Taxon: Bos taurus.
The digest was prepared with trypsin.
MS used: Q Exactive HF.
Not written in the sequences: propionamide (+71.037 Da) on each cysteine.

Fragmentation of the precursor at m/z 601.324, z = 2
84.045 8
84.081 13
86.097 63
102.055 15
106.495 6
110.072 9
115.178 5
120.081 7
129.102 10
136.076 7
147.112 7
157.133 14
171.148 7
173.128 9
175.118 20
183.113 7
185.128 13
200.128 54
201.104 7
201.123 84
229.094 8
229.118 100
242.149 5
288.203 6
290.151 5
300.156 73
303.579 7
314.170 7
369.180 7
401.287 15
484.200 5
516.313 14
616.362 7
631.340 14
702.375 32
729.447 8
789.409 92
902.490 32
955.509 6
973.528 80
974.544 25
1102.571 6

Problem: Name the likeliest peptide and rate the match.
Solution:
#1 VEALSADDILR, probability 0.99

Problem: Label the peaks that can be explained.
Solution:
y1 175.12
y2 288.20
y3 401.29
y4 516.31
y5 631.34
y6 702.38
y7 789.41
y8 902.49
y9 973.53
y10 1102.57
b2 229.12
b3 300.16
a2 201.12
int AL-CO 157.13
int AL 185.13
int EAL 314.17
imm(E-H2O) 84.05
imm(L/I) 86.10
imm(E) 102.06